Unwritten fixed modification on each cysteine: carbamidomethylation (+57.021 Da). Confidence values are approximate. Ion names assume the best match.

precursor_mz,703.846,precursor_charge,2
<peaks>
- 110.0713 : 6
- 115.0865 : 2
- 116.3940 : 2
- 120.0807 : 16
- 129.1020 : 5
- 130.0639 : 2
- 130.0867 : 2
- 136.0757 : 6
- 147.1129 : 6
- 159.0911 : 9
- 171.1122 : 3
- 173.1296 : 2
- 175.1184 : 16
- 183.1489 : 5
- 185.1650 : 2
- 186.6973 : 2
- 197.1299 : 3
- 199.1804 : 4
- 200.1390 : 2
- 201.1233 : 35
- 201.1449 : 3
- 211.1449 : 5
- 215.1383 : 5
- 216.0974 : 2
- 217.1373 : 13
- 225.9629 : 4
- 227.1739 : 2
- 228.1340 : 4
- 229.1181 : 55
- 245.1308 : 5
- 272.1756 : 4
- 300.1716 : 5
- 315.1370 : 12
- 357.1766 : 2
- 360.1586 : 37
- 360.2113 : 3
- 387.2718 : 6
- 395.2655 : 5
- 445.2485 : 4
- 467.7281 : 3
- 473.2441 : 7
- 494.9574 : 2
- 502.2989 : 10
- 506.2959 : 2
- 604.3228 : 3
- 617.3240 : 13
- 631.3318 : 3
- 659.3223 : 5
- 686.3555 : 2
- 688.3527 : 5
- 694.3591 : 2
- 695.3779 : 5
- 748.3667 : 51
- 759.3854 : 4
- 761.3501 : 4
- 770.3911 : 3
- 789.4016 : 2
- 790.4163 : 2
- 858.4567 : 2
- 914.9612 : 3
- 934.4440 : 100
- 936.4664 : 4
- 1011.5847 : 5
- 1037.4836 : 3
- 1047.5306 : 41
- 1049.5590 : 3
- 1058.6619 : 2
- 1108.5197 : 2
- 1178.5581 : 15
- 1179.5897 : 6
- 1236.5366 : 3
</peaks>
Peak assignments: y1 = 175.1184; y3 = 387.2718; y4 = 502.2989; y5 = 617.3240; y6 = 748.3667; y7 = 934.4440; y7++ = 467.7281; y8 = 1047.5306; b2 = 229.1181; b3 = 360.1586; b4 = 473.2441; b5 = 659.3223; a2 = 201.1233; a4 = 445.2485; a5 = 631.3318; int(LM-CO) = 217.1373; int(LM) = 245.1308; int(LW-CO) = 272.1756; int(LW) = 300.1716; imm W = 159.0911
Proposed sequence: DLMLWMDDVIR 99%
Modifications: none
Elemental formula: C62H99N15O18S2
Matched intensity: 68%
Cleavages seen: 8 of 10
Residues the ladder does not order: D1-L2, V9-I10

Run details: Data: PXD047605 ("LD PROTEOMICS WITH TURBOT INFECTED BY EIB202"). The sample was prepared from Scophthalmus maximus. The peptides come from proteins digested with trypsin. The mass spectrometer used was Q Exactive HF, with HCD as the fragmentation method.